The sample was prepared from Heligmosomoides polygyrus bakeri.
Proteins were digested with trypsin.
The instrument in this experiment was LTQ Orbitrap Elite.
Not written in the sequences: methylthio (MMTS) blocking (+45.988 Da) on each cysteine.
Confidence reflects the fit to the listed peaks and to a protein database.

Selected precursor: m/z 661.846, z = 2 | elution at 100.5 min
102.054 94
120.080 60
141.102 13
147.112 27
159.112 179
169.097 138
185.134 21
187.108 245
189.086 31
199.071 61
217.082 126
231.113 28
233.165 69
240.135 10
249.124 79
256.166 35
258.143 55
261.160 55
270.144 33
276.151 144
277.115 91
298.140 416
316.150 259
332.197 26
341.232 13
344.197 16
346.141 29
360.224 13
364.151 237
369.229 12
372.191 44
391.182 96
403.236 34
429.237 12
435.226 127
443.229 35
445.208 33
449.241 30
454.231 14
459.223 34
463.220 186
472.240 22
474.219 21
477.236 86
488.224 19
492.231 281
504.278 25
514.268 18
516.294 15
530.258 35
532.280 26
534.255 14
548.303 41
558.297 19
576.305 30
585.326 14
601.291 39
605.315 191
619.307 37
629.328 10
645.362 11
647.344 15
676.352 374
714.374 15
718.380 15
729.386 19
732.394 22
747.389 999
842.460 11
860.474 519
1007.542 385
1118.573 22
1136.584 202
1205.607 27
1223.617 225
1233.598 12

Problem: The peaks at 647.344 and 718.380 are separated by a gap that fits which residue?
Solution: The peaks are 71.036 apart, matching alanine (A) with residue mass 71.037.

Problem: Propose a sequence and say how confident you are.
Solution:
1. VSEFIAAITDEK (prob. 0.99)

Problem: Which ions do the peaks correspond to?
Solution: E immonium at 102.054; F immonium at 120.080; y1 at 147.112; a2 at 159.112; b2-H2O at 169.097; b2 at 187.108; int(SE-CO) at 189.086; int(SE-H2O) at 199.071; int(SE) at 217.082; int(FI-CO) at 233.165; int(IAA) at 256.166; y2-H2O at 258.143; int(FI) at 261.160; b3-H2O at 298.140; b3 at 316.150; int(FIA) at 332.197; int(SEF-H2O) at 346.141; int(SEF) at 364.151; y3 at 391.182; int(FIAA) at 403.236; a4 at 435.226; b4-H2O at 445.208; b4 at 463.220; y4-H2O at 474.219; int(SEFI) at 477.236; y4 at 492.231; y9^2 at 504.278; b5-H2O at 558.297; b5 at 576.305; y5 at 605.315; b6-H2O at 629.328; b6 at 647.344; y6 at 676.352; b7 at 718.380; y7 at 747.389; y8-H2O at 842.460; y8 at 860.474; y9 at 1007.542; y10-H2O at 1118.573; y10 at 1136.584; y11-H2O at 1205.607; y11 at 1223.617

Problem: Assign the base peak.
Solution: That's y7 at m/z 747.389, in other words the last 7 residues (AAITDEK), charge 1+.

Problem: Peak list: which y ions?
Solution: y1, y3, y4, y5, y6, y7, y8, y9, y10 and y11.

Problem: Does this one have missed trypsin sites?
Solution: None.

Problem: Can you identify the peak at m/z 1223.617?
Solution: Assignment for m/z 1223.617: y11, i.e. the last 11 residues (SEFIAAITDEK), charge 1+.